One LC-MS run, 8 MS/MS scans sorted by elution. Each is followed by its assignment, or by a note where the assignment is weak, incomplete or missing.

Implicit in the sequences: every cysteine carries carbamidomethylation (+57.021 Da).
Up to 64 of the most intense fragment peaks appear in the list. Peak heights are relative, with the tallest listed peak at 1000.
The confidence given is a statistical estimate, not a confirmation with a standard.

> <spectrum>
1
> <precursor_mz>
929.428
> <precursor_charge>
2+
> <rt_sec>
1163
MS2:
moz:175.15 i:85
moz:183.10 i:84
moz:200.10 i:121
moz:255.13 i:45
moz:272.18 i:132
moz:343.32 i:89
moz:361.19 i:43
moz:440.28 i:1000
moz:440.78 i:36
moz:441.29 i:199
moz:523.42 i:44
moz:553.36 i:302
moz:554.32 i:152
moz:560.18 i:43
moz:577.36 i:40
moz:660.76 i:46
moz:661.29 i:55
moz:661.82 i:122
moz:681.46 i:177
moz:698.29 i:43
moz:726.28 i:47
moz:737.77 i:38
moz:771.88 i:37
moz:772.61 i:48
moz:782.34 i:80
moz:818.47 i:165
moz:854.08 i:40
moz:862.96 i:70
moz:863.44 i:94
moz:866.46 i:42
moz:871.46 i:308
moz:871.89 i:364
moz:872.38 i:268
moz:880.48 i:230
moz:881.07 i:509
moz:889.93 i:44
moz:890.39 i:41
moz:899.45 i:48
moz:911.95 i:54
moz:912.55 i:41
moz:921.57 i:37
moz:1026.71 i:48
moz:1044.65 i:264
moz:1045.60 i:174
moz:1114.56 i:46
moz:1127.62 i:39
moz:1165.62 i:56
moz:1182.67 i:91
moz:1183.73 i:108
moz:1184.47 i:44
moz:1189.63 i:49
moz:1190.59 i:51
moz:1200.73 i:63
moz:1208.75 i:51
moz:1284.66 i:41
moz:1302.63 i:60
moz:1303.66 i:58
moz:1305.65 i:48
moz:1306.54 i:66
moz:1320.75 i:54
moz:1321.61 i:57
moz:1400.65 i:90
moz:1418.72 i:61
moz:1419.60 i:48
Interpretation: AQSGTDSS[Phospho]PEHKIPAPR 0.75; or AQSGTDS[Phospho]SPEHKIPAPR 0.20
Ion assignments (best match): 175.15 = y(1), 183.10 = b(2)-NH3, 200.10 = b(2), 255.13 = y(2)-NH3, 272.18 = y(2), 343.32 = y(3), 440.28 = y(4), 553.36 = y(5), 560.18 = b(6), 660.76 = b(13)-H3PO4++, 681.46 = y(6), 818.47 = y(7), 880.48 = p-H3PO4++, 1026.71 = y(9)-H2O, 1044.65 = y(9), 1045.60 = y(9) isotope, 1200.73 = y(11)-H3PO4, 1305.65 = b(12), 1320.75 = b(13)-H3PO4, 1400.65 = b(13)-H2O, 1418.72 = b(13), 1419.60 = b(13) isotope

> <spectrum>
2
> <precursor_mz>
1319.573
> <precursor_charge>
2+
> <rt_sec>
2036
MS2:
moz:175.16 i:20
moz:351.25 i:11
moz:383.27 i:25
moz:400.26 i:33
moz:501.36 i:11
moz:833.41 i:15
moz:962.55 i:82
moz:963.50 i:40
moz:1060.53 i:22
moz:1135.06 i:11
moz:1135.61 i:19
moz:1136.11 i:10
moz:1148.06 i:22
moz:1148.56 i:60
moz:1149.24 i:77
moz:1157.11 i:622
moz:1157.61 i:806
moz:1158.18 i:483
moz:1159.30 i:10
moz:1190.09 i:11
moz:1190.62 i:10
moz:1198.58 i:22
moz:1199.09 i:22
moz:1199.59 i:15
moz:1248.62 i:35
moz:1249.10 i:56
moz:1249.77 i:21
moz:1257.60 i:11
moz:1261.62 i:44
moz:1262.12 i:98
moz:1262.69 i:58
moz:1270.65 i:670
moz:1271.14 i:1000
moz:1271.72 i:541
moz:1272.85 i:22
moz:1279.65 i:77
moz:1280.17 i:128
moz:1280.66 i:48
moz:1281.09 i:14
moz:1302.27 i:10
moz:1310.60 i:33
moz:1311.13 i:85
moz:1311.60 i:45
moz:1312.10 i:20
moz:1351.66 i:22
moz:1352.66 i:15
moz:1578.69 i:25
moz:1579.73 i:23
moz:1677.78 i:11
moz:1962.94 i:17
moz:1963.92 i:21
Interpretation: SGT[Phospho]PPRPGSVTNMQADECTATPQR 0.70; or S[Phospho]GTPPRPGSVTNMQADECTATPQR 0.15
Ion assignments (best match): 175.16 = y(1), 383.27 = y(3)-NH3, 400.26 = y(3), 501.36 = y(4), 833.41 = y(7), 962.55 = y(8), 963.50 = y(8) isotope, 1148.06 = y(21)-H2O++, 1148.56 = y(10), 1157.11 = y(21)++, 1198.58 = y(22)-H3PO4++, 1270.65 = p-H3PO4++, 1310.60 = p-H2O++, 1578.69 = b(16)-H3PO4, 1579.73 = b(16)-H3PO4 isotope

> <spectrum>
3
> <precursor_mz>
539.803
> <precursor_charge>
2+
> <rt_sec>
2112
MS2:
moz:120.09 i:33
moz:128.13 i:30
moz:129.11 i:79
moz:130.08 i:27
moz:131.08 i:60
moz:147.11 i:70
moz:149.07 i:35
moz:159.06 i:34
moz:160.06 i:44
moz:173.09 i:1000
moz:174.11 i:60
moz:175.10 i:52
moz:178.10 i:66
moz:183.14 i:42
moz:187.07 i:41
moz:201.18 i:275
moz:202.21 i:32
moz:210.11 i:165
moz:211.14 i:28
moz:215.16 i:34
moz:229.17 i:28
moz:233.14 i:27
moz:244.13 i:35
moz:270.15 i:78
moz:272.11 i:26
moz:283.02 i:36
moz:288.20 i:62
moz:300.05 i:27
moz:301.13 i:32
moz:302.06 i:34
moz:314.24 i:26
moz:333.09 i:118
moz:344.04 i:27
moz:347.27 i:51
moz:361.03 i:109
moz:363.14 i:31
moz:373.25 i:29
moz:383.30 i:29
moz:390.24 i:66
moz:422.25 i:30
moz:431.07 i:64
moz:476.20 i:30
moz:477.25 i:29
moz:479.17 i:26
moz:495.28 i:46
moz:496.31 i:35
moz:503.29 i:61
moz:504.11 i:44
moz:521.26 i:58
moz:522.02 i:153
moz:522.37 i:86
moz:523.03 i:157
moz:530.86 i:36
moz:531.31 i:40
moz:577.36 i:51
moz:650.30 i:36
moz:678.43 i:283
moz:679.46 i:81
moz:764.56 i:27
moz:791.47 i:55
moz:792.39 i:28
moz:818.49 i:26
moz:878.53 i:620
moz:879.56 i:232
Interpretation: SISITTESLK 0.99
Ion assignments: 129.11 = y(1)-H2O, 147.11 = y(1), 173.09 = a(2), 183.14 = b(2)-H2O, 201.18 = b(2), 270.15 = b(3)-H2O, 288.20 = b(3), 347.27 = y(3), 373.25 = a(4), 383.30 = b(4)-H2O, 577.36 = y(5), 678.43 = y(6), 679.46 = y(6) isotope, 878.53 = y(8), 879.56 = y(8) isotope

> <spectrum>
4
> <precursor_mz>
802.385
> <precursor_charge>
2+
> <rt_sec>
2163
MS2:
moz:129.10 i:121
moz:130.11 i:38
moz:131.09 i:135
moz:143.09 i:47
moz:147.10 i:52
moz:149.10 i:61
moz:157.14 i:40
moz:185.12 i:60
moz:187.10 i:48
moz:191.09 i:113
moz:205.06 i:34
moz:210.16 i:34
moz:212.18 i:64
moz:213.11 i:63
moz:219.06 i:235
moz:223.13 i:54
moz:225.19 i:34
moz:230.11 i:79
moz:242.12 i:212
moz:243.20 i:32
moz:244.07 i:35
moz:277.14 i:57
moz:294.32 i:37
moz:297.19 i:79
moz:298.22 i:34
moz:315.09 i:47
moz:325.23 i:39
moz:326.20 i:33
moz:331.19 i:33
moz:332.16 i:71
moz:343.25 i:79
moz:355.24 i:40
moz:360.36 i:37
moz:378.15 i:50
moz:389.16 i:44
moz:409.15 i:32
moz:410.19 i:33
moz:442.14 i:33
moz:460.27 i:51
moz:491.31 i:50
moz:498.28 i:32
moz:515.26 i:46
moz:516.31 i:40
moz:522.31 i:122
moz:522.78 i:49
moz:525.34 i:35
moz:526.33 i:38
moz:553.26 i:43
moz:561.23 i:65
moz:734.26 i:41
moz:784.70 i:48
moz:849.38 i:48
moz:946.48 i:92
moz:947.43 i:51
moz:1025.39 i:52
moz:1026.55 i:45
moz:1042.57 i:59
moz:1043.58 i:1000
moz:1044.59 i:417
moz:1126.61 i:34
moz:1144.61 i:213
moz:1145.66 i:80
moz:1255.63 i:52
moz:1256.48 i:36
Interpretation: SMLQTPPDQN[Deamidated]LSGSK 0.75; or SMLQTPPDQ[Deamidated]NLSGSK 0.20
Ion assignments (best match): 129.10 = y(1)-H2O, 147.10 = y(1), 191.09 = a(2), 219.06 = b(2), 332.16 = b(3), 378.15 = y(4), 442.14 = b(4)-H2O, 460.27 = b(4), 491.31 = y(5), 522.31 = y(10)++, 561.23 = b(5), 849.38 = y(8), 946.48 = y(9), 947.43 = y(9) isotope, 1025.39 = y(10)-H2O, 1043.58 = y(10), 1044.59 = y(10) isotope, 1126.61 = y(11)-H2O, 1144.61 = y(11), 1145.66 = y(11) isotope, 1255.63 = y(12)-NH3, 1256.48 = y(12)-NH3 isotope

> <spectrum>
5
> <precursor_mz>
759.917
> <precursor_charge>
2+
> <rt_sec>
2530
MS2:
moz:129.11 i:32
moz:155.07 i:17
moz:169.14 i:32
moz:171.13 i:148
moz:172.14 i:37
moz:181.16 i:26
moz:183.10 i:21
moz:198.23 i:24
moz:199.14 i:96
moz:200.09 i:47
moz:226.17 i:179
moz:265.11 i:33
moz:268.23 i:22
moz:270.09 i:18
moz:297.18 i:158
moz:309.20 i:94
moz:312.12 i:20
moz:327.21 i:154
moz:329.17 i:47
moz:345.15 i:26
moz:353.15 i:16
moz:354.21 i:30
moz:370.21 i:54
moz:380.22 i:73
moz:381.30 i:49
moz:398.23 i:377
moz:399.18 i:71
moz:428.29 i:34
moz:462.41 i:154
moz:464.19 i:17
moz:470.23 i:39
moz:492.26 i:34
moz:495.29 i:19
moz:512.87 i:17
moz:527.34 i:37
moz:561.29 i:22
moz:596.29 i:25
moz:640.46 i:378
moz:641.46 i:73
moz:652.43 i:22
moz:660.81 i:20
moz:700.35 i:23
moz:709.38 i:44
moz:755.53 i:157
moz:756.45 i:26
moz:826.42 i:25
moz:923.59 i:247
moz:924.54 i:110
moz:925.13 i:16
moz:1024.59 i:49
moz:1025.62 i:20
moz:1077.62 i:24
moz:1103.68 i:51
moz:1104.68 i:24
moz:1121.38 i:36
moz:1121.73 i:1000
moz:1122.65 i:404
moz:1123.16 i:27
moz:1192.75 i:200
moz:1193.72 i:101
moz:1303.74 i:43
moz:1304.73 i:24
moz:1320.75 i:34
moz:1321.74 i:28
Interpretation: TPQAPTPAN[Deamidated]LVVGPR 0.98
Ion assignments: 171.13 = a(2), 181.16 = b(2)-H2O, 199.14 = b(2), 309.20 = b(3)-H2O, 327.21 = b(3), 329.17 = y(3), 370.21 = a(4), 380.22 = b(4)-H2O, 398.23 = b(4), 399.18 = b(4) isotope, 428.29 = y(4), 462.41 = y(9)++, 495.29 = b(5), 527.34 = y(5), 561.29 = y(11)++, 596.29 = b(6), 640.46 = y(6), 641.46 = y(6) isotope, 709.38 = y(14)++, 755.53 = y(7), 756.45 = y(7) isotope, 826.42 = y(8), 923.59 = y(9), 924.54 = y(9) isotope, 1024.59 = y(10), 1025.62 = y(10) isotope, 1103.68 = y(11)-H2O, 1121.73 = y(11), 1122.65 = y(11) isotope, 1192.75 = y(12), 1193.72 = y(12) isotope, 1303.74 = y(13)-NH3, 1304.73 = y(13)-NH3 isotope, 1320.75 = y(13), 1321.74 = y(13) isotope

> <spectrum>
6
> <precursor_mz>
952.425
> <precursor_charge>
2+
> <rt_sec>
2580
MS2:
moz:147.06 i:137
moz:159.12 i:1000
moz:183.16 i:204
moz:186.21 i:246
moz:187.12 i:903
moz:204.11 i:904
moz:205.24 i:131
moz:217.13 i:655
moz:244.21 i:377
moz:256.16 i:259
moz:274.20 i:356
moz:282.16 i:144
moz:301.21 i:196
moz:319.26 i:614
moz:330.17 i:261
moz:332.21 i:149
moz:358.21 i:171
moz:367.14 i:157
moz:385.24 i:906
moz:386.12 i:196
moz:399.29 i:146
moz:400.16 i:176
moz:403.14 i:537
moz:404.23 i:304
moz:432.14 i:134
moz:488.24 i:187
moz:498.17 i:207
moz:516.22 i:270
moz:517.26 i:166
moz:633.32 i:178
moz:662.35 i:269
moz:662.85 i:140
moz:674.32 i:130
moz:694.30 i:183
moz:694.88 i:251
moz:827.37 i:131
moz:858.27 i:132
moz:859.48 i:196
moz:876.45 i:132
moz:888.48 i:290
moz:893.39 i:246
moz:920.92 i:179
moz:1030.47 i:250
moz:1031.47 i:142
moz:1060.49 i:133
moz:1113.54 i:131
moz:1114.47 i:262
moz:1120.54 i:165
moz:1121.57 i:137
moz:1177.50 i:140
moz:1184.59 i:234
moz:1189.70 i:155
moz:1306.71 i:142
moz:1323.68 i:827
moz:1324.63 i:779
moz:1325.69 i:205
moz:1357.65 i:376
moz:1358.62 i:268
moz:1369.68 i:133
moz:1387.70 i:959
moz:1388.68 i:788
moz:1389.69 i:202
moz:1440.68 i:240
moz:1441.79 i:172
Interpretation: SAGQDSPAEEDALDLCPK at M+1 0.90
Ion assignments: 147.06 = y(1), 159.12 = b(2), 244.21 = y(2), 1060.49 = y(9), 1189.70 = y(10), 1357.65 = y(12), 1358.62 = y(12) isotope, 1369.68 = b(14)-NH3

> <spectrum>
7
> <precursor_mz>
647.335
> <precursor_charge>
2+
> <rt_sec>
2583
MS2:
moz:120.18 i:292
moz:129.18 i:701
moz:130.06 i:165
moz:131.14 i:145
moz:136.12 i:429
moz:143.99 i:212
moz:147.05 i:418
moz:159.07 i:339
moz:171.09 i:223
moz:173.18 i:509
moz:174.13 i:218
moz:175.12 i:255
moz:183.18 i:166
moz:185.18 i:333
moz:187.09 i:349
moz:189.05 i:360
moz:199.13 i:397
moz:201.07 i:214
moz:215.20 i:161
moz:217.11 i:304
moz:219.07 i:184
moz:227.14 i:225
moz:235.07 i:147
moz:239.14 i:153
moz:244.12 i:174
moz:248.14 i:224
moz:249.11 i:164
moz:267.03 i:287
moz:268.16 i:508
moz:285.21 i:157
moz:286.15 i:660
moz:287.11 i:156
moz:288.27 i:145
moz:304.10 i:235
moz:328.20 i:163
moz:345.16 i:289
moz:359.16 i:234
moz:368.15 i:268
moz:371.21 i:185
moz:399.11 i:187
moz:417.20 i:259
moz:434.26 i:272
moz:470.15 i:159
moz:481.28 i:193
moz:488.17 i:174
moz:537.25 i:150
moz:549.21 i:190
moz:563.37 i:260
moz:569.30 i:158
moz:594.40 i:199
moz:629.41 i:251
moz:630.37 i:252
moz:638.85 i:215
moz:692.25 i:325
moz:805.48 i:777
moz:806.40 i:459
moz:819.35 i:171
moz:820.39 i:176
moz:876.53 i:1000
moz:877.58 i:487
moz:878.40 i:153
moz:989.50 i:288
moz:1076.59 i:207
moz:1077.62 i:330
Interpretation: DTSLALEESSLK at M+1 0.99
Ion assignments: 129.18 = y(1)-H2O, 147.05 = y(1), 189.05 = a(2), 199.13 = b(2)-H2O, 217.11 = b(2), 286.15 = b(3)-H2O, 304.10 = b(3), 399.11 = b(4)-H2O, 417.20 = b(4), 434.26 = y(4), 470.15 = b(5)-H2O, 488.17 = b(5), 563.37 = y(5), 692.25 = y(6), 805.48 = y(7), 806.40 = y(7) isotope, 876.53 = y(8), 877.58 = y(8) isotope, 989.50 = y(9), 1076.59 = y(10)

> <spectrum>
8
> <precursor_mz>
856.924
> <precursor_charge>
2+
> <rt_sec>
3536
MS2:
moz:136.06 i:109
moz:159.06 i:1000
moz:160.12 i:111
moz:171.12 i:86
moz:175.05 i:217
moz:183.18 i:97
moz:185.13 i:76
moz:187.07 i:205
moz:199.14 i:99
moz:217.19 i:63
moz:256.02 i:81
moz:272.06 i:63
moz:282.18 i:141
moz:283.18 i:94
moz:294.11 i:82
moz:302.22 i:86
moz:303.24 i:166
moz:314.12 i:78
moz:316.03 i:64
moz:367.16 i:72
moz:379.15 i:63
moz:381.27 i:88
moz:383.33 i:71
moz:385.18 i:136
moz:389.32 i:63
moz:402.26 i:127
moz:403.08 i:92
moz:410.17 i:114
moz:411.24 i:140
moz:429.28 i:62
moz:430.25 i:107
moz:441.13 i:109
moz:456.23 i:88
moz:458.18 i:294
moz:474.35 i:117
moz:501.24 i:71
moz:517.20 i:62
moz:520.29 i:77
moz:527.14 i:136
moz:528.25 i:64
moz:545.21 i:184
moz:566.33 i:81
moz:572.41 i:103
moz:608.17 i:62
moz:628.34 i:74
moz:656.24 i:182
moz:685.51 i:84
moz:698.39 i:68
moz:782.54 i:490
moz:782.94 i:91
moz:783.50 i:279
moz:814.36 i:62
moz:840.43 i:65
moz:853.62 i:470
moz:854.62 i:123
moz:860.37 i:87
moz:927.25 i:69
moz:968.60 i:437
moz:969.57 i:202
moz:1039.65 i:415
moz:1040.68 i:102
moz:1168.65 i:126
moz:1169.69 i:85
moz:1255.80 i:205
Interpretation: CQ[Ammonia-loss]WSEADAPLAVVKR 0.75
Ion assignments: 159.06 = imm. W, 175.05 = y(1), 272.06 = b(2), 303.24 = y(2), 385.18 = y(3)-NH3, 402.26 = y(3), 430.25 = a(3), 441.13 = b(3)-NH3, 458.18 = b(3), 501.24 = y(4), 517.20 = a(4), 520.29 = y(10)++, 527.14 = b(4)-H2O, 545.21 = b(4), 572.41 = y(5), 628.34 = y(12)++, 656.24 = b(5)-H2O, 685.51 = y(6), 782.54 = y(7), 853.62 = y(8), 854.62 = y(8) isotope, 860.37 = b(7), 968.60 = y(9), 969.57 = y(9) isotope, 1039.65 = y(10), 1040.68 = y(10) isotope, 1168.65 = y(11), 1169.69 = y(11) isotope, 1255.80 = y(12)

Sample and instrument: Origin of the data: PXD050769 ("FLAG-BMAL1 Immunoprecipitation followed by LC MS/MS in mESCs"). The sample comes from Mus musculus. Sample conditions: strain: embryonic stem cells; material: nuclear extract; genotype: FLAG-BMAL1 expressing; treatment: anti-FLAG immunoprecipitation; extract: anti-FLAG pull-down, on-bead tryptic digest. Proteins were cut into peptides with trypsin. The instrument in this experiment was LTQ Orbitrap; ions were fragmented by HCD. Fragment tolerance: 0.5 m/z.